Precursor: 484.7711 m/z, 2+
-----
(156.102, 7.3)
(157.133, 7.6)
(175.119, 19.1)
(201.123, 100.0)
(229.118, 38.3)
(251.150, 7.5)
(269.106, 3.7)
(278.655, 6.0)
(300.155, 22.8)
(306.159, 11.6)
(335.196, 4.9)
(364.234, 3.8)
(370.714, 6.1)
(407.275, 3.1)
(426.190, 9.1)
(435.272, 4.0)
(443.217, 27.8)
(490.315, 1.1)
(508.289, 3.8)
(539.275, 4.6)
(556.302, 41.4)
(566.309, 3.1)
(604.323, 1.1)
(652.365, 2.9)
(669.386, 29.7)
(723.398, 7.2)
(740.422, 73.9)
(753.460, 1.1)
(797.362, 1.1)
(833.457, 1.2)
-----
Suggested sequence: DIALLHMR (confident, 99%)
Calculated monoisotopic mass: 967.5273 Da
Precursor error: +0.3 ppm
Share of listed intensity explained: 93%
Cleavages seen: 6 of 7
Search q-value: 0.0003
Neutral mass: 967.528 Da
Peak annotations:
175.119	y1
201.123	a2
229.118	b2
251.150	int LH
269.106	int HM
278.655	y4^2
300.155	b3
306.159	y2
335.196	y5^2
364.234	int LLH
370.714	y6^2
426.190	y3-17
435.272	int ALLH
443.217	y3
539.275	y4-17
556.302	y4
652.365	y5-17
669.386	y5
723.398	y6-17
740.422	y6

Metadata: Sampled organism(s): Salmo salar. Sample conditions: material: blood plasma. The protease here was trypsin. The peptides were measured on Q Exactive.